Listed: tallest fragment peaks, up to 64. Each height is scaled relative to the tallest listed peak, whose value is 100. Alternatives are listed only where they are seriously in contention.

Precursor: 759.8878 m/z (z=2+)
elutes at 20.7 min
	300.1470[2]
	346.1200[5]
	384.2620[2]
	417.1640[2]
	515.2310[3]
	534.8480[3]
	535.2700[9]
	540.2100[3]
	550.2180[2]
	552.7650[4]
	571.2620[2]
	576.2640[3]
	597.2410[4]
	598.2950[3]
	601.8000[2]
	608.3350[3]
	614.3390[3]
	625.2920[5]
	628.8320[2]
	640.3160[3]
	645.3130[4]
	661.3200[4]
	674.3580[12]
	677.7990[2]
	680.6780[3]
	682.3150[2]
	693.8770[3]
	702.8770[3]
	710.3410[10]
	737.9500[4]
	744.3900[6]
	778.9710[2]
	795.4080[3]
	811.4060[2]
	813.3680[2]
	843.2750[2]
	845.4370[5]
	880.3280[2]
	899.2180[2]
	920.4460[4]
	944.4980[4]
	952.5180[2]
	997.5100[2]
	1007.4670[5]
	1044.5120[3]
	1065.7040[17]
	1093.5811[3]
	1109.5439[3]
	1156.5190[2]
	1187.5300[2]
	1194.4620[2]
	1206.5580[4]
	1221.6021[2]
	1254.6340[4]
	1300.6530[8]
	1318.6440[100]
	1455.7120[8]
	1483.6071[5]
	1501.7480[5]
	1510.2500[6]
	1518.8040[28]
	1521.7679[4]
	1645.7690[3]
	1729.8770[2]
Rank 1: VTPLTSM[+15.9949]VVTKPDD
Certainty: firm, 99%
Modified residues: oxidation on M7
Intensity explained: 45%
Protein's organism: Homo sapiens
Fragment assignments: 346.12 = y3; 645.31 = internal PLTSM[+15.9949]V; 674.36 = y6; 710.34 = y13 2+; 845.44 = b8; 920.45 = y8; 944.50 = b9; 1007.47 = y9; 1044.51 = y10-CH4SO; 1221.60 = y11; 1254.63 = y12-CH4SO; 1300.65 = y12-H2O; 1318.64 = y12

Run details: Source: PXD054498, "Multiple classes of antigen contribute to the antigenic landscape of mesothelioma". Sampled organism(s): Homo sapiens. Pleural effusion cells lysed; HLA class I complexes immunoprecipitated with W6/32 on Protein A resin, eluted with 10% acetic acid, filtered through a 5 kDa cutoff; Evosep One Whisper 20 SPD, timsTOF Pro 2 DDA with iRT peptides. Recorded for this sample: material: pleural effusion cells; clinical group: epithelioid malignant pleural mesothelioma; extract: HLA class I peptides (W6/32 immunoprecipitation). The peptides went into the measurement without being digested by a protease. Acquisition was done on Bruker Daltonics timsTOF series.